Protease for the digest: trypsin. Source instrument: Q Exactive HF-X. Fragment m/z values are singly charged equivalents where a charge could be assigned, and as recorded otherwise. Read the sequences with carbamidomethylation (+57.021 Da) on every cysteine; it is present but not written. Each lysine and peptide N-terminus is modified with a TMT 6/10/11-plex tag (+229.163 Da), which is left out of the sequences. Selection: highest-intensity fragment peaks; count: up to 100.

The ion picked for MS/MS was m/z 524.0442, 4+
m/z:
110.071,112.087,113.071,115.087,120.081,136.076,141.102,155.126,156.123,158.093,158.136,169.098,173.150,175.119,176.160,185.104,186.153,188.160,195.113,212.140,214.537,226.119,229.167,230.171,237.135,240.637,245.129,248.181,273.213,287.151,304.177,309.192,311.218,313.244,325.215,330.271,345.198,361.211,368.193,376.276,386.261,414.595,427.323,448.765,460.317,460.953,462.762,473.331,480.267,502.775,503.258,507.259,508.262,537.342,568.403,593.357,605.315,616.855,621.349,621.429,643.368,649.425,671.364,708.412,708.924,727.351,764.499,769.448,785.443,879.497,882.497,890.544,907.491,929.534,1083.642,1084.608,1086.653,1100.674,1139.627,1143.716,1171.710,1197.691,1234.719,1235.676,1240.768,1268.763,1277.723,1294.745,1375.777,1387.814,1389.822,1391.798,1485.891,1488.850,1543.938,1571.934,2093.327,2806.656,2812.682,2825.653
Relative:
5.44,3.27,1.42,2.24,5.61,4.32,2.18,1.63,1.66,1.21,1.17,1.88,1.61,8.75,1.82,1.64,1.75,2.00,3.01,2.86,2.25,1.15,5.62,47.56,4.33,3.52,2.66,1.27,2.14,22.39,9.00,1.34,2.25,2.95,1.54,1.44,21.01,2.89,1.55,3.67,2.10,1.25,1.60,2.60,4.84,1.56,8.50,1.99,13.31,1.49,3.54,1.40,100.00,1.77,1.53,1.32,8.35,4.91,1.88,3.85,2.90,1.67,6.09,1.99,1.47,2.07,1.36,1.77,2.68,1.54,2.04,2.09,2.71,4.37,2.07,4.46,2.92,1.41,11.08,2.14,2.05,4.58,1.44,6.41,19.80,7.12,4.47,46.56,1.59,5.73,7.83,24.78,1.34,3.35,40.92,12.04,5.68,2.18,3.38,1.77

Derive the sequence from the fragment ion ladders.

The precursor at m/z 524.0442 with charge 4+ has a neutral mass of 2092.148 Da.

y fragments, read from the C-terminus, starting with one water and one proton (19.018):
y1 175.119: +156.101 = R
y? 503.258: +328.139 = residues left unassigned
y? 727.351: +224.093 = maybe H + S; order not shown
y? 1084.608: +357.257 = K(+229.16)
y? 1197.691: +113.083 = L/I
y? 1294.745: +97.054 = P
y? 1391.798: +97.053 = P
y? 1488.850: +97.052 = P
Beyond the last y ion, up to the whole peptide (MH+): 604.30 = residues left unassigned

The b series goes from the N-terminus, and its starting value is a proton (1.007):
b1 345.198: +344.191 = D with the terminal +229.16
b2 508.262: +163.064 = Y
b3 605.315: +97.053 = P

Result: DYPPPPLK<gap 224.093><gap 328.139>R, incomplete where a mass is shown. L is written for L/I.

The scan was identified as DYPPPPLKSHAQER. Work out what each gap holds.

224.093 = SH (calculated 224.091)
328.139 = AQE (calculated 328.138)
Total: 2092.147 Da calculated, 2092.148 Da from the precursor.

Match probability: 99%
Labelled peaks:
- 110.071: Imm-H
- 112.087: Imm-R-17
- 136.076: Imm-Y
- 158.093: y1-17
- 175.119: y1
- 195.113: int(PP)
- 230.171: cleaved tag
- 345.198: b1
- 480.267: a2
- 503.258: y4
- 508.262: b2
- 568.403: int(PLK)
- 605.315: b3
- 727.351: y6
- 1084.608: y7
- 1197.691: y8
- 1277.723: y9-17
- 1294.745: y9
- 1391.798: y10
- 1488.850: y11